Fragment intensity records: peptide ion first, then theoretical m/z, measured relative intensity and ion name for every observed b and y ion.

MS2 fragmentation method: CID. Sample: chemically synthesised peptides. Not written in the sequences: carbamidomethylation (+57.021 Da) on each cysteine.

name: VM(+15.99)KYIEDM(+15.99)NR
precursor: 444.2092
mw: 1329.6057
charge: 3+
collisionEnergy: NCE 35
Ion m/z,intensity,ion
175.119,21,y1
247.111,53,b2
276.116,63,y4++
289.162,74,y2
326.180,42,b5++
340.637,21,y5++
375.206,32,b3
390.702,84,b6++
397.179,21,y6++
436.197,200,y3
478.711,11,y7++
521.733,32,b8++
538.269,74,b4
542.758,400,y8++
551.224,305,y4
578.754,21,b9++
616.276,999,y9++
651.353,63,b5
680.267,189,y5
780.396,11,b6
793.351,32,y6
956.414,42,y7

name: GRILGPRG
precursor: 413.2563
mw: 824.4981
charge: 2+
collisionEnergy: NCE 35
Ion m/z,intensity,ion
214.130,360,b2
249.163,10,b5++
297.690,30,b6++
306.695,20,y6++
327.214,230,b3
329.193,140,y3
375.740,619,b7++
384.746,989,y7++
386.215,909,y4
440.298,559,b4
497.319,480,b5
499.299,809,y5
594.372,60,b6
612.383,999,y6

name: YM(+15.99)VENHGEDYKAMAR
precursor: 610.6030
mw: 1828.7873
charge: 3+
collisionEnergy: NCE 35
Ion m/z,intensity,ion
175.119,42,y1
224.620,42,y4++
246.156,125,y2
311.106,125,b2
370.200,333,y6++
377.197,83,y3
410.174,42,b3
427.713,83,y7++
448.234,333,y4
488.695,125,b8++
492.234,42,y8++
520.745,250,y9++
539.217,166,b4
546.209,416,b9++
576.329,125,y5
589.275,916,y10++
646.296,208,y11++
691.788,42,b11++
710.817,250,y12++
727.306,125,b12++
739.392,83,y6
760.352,999,y13++
790.319,83,b6
792.827,125,b13++
828.345,83,b14++
833.869,125,y14++
854.419,83,y7
976.383,166,b8
1091.410,166,b9

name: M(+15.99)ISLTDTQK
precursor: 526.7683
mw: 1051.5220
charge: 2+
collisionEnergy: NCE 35
Ion m/z,intensity,ion
261.127,260,b2
275.171,10,y2
348.159,80,b3
376.219,70,y3
396.709,10,y7++
461.243,20,b4
491.246,80,y4
562.291,20,b5
592.294,190,y5
677.317,40,b6
705.378,180,y6
792.410,999,y7
905.494,20,y8
906.424,30,b8

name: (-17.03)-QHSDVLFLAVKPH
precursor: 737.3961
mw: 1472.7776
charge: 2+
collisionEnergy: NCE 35
Ion m/z,intensity,ion
249.098,80,b2
253.130,310,y2
332.158,30,b6++
336.130,60,b3
381.224,320,y3
451.157,480,b4
462.787,10,y8++
480.293,230,y4
497.753,10,b9++
512.321,10,y9++
550.226,929,b5
551.330,829,y5
569.835,10,y10++
613.351,90,y11++
659.861,30,b12++
663.310,789,b6
664.414,749,y6
810.378,709,b7
811.482,999,y7
923.462,519,b8
924.567,769,y8
994.499,709,b9
1023.635,170,y9
1093.568,460,b10
1138.662,50,y10
1221.663,150,b11
1225.694,70,y11
1318.715,50,b12

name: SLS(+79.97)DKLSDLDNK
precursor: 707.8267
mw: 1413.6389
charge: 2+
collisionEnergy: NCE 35
Ion m/z,intensity,ion
201.123,30,b2
261.156,999,y2
368.122,50,b3
376.183,200,y3
466.756,20,y8++
483.149,100,b4
489.267,869,y4
520.239,80,b9++
524.269,190,y9++
604.294,210,y5
607.769,869,y10++
611.244,140,b5
634.774,20,b11++
664.311,30,y11++
691.326,410,y6
724.328,100,b6
804.410,659,y7
811.360,60,b7
926.387,320,b8
932.505,340,y8
1039.471,170,b9
1047.532,380,y9
1154.498,719,b10
1214.530,50,y10
1268.541,40,b11

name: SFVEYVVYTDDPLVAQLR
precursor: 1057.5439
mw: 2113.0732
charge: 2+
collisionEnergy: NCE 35
Ion m/z,intensity,ion
416.262,90,y3
463.219,20,b4
487.299,480,y4
586.367,80,y5
626.282,80,b5
699.451,20,y6
725.350,290,b6
796.504,509,y7
824.419,290,b7
826.438,10,y14++
890.959,20,y15++
911.531,390,y8
940.494,110,y16++
987.482,320,b8
1026.558,609,y9
1088.530,150,b9
1127.605,869,y10
1203.557,110,b10
1290.669,999,y11
1318.584,180,b11
1389.737,509,y12
1488.806,100,y13
1528.721,60,b13
1627.789,360,b14
1651.869,30,y14
1698.826,90,b15
1826.885,40,b16
1939.969,30,b17

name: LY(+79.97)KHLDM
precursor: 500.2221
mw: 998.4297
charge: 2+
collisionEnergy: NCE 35
Ion m/z,intensity,ion
150.058,10,y1
265.085,120,y2
357.121,130,b2
368.183,80,b5++
378.169,30,y3
425.697,999,b6++
443.680,110,y6++
485.216,60,b3
515.228,50,y4
622.275,30,b4
643.323,160,y5
735.359,250,b5
850.386,60,b6
886.353,70,y6

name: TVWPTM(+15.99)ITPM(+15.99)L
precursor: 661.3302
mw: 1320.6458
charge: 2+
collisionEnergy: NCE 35
Ion m/z,intensity,ion
201.123,30,b2
279.137,80,y2
376.190,999,y3
387.203,250,b3
477.238,769,y4
484.255,40,b4
585.303,40,b5
590.322,150,y5
732.339,120,b6
737.357,50,y6
838.405,60,y7
845.423,769,b7
935.458,519,y8
946.470,909,b8
1043.523,30,b9
1121.537,60,y9
1190.558,40,b10

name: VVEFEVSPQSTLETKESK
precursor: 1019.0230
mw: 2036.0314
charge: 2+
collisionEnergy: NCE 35
Ion m/z,intensity,ion
328.187,30,b3
363.187,20,y3
475.255,40,b4
491.282,40,y4
575.801,20,y10++
592.330,150,y5
604.298,160,b5
624.328,30,y11++
667.844,20,y12++
703.366,120,b6
717.378,50,y13++
721.373,80,y6
781.899,40,y14++
790.398,60,b7
834.457,70,y7
837.933,20,b15++
855.433,280,y15++
887.451,20,b8
902.454,30,b16++
919.955,250,y16++
935.504,70,y8
945.970,20,b17++
969.489,60,y17++
1022.536,20,y9
1102.542,30,b10
1150.595,30,y10
1203.589,20,b11
1247.648,999,y11
1316.673,100,b12
1334.680,939,y12
1433.748,330,y13
1445.716,50,b13
1546.764,20,b14
1562.791,100,y14
1674.859,20,b15
1709.859,30,y15
1803.901,90,b16
1890.933,10,b17

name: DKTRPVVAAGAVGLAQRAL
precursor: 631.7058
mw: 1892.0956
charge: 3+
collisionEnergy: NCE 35
Ion m/z,intensity,ion
203.139,29,y2
359.240,171,y3
414.259,86,y8++
469.775,114,b9++
487.299,400,y4
498.285,86,b10++
501.278,57,b4
533.804,342,b11++
558.336,542,y5
583.338,999,b12++
598.331,114,b5
611.849,371,b13++
668.391,885,b14++
671.420,257,y6
696.920,57,y15++
697.399,29,b6
703.909,856,b15++
728.441,913,y7
767.939,542,b16++
774.970,86,y16++
796.468,57,b7
825.494,86,y17++
827.510,143,y8
845.989,628,b17++
867.505,57,b8
881.508,571,b18++
889.542,57,y18++
938.542,57,b9
955.568,57,y10
1066.600,57,b11